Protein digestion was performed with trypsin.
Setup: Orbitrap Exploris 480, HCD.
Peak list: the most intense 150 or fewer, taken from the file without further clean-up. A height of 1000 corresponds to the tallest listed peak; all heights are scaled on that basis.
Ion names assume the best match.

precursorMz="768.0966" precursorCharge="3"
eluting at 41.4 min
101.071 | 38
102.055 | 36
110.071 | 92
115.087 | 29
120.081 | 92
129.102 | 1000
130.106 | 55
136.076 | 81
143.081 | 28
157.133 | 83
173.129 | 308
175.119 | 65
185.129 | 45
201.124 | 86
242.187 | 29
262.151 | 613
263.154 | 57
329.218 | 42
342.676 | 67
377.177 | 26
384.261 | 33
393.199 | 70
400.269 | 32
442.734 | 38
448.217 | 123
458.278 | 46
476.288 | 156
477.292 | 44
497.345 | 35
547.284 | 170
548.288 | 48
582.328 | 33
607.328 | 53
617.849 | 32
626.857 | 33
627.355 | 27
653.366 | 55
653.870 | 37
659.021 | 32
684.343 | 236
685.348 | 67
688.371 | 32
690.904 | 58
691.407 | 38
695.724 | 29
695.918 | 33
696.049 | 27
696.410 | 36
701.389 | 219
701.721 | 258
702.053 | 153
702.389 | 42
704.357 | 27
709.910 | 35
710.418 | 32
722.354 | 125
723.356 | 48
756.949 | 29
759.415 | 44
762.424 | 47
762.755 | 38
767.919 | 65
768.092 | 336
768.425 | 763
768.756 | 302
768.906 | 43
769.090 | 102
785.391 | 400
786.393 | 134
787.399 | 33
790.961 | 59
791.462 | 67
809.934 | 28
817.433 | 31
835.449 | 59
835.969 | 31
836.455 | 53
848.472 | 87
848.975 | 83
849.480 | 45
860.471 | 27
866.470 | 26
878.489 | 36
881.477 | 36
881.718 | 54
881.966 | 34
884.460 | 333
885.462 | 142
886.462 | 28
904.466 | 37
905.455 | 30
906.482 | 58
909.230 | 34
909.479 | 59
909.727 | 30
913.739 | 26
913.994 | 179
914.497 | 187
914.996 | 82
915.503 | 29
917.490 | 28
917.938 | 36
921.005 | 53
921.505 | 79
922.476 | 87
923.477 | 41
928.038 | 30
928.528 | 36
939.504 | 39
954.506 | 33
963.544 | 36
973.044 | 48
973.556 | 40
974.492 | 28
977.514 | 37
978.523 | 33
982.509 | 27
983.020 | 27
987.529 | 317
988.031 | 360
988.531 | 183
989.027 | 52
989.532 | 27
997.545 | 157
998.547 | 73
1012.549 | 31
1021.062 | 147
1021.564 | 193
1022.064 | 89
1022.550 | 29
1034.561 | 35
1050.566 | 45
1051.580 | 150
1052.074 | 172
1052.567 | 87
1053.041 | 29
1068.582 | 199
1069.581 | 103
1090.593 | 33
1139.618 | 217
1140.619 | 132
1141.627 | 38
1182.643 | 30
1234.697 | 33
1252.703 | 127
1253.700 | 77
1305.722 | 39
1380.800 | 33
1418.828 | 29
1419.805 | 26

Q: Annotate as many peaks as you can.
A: imm H (110.07), int. AA-CO (115.09), imm F (120.08), int. AA (143.08), int. LA-CO (157.13), a(2) (173.13), y(1) (175.12), int. LA (185.13), b(2) (201.12), int. IK (242.19), y(2) (262.15), y(2) isotope (263.15), b(3) (329.22), y(6)++ (342.68), y(3) (377.18), int. KLAA (384.26), y(7)++ (393.20), y(8)++ (442.73), y(4) (448.22), b(4)-H2O (458.28), b(4) (476.29), b(4) isotope (477.29), y(5) (547.28), y(5) isotope (548.29), b(10)++ (582.33), b(5) (607.33), b(11)++ (617.85), y(12)++ (626.86), y(12)++ isotope (627.36), b(12)++ (653.37), b(12)++ isotope (653.87), y(6) (684.34), y(6) isotope (685.35), y(13)++ (690.90), y(13)++ isotope (691.41), b(13)-NH3++ (701.39), b(13)++ (709.91), b(13)++ isotope (710.42), b(6) (722.35), b(6) isotope (723.36), prec-NH3+++ (762.42), prec-NH3+++ isotope (762.76), prec+++ (768.09), prec+++ isotope (768.43), prec+++ 2nd isotope (768.76), prec+++ 3rd isotope (769.09), y(7) (785.39), y(7) isotope (786.39), y(7) 2nd isotope (787.40), y(15)++ (790.96), y(15)++ isotope (791.46), y(16)++ (848.47), y(16)++ isotope (848.98), y(16)++ 2nd isotope (849.48), b(16)++ (878.49), y(8) (884.46), y(8) isotope (885.46), y(8) 2nd isotope (886.46), b(8)-H2O (904.47), b(8)-NH3 (905.46), y(17)++ (913.99), y(17)++ isotope (914.50), y(17)++ 2nd isotope (915.00), y(17)++ 3rd isotope (915.50), b(8) (922.48), b(8) isotope (923.48), b(17)++ (928.04), b(18)++ (963.54), y(18)++ (987.53), y(18)++ isotope (988.03), y(18)++ 2nd isotope (988.53), y(18)++ 3rd isotope (989.03), y(9) (997.55), y(9) isotope (998.55), b(19)-NH3++ (1012.55), b(19)++ (1021.06), b(19)++ isotope (1021.56), b(19)++ 2nd isotope (1022.06), b(9) (1050.57), y(19)++ (1051.58), y(19)++ isotope (1052.07), y(19)++ 2nd isotope (1052.57), y(10) (1068.58), y(10) isotope (1069.58), y(11) (1139.62), y(11) isotope (1140.62), y(11) 2nd isotope (1141.63), b(11) (1234.70), y(12) (1252.70), y(12) isotope (1253.70), b(12) (1305.72), y(13) (1380.80)

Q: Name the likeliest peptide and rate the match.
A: SIKFMDSLKLAAIVTHVADSR, near certain, 99%

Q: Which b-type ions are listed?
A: b2, b3, b4, b5, b6, b8, b9, b10, b11, b12, b13, b16, b17, b18 and b19.

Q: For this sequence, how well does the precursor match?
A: The computed m/z is 768.0911; the error is therefore +7.2 ppm.